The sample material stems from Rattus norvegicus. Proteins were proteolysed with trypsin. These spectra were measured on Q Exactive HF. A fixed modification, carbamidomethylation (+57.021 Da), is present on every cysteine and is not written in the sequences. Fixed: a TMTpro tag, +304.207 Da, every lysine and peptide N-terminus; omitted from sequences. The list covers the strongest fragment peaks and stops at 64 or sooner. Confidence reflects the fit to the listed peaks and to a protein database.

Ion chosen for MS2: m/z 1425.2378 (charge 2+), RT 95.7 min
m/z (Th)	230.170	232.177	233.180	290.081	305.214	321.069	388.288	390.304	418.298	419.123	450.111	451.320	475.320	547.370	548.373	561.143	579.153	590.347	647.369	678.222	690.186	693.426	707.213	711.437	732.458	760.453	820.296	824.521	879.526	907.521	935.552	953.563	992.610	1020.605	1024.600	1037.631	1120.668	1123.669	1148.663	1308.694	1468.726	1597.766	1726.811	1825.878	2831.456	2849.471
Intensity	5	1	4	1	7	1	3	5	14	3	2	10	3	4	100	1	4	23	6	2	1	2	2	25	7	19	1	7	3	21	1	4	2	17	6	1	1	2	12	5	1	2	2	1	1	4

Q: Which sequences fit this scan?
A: LGDGLFLQCCEEVAELYPK [near certain, 99%]

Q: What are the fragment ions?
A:
mz,ion
290.081,int(CE)
305.214,tag ion
321.069,int(CC)
390.304,a1
418.298,b1
419.123,int(CEE)
450.111,int(CCE)
451.320,y1
475.320,b2
548.373,y2
579.153,int(CCEE)
590.347,b3
647.369,b4
693.426,y3-H2O
711.437,y3
732.458,a5
760.453,b5
824.521,y4
879.526,a6
907.521,b6
935.552,y5-H2O
953.563,y5
992.610,a7
1020.605,b7
1024.600,y6
1120.668,a8
1123.669,y7
1148.663,b8
1308.694,b9
1468.726,b10
1597.766,b11
1726.811,b12
1825.878,b13
2849.471,prec

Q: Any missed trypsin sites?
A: There are none.

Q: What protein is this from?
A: Isocitrate dehydrogenase [NAD] subunit beta, mitochondrial (Idh3B, Q68FX0), residues 224 to 242.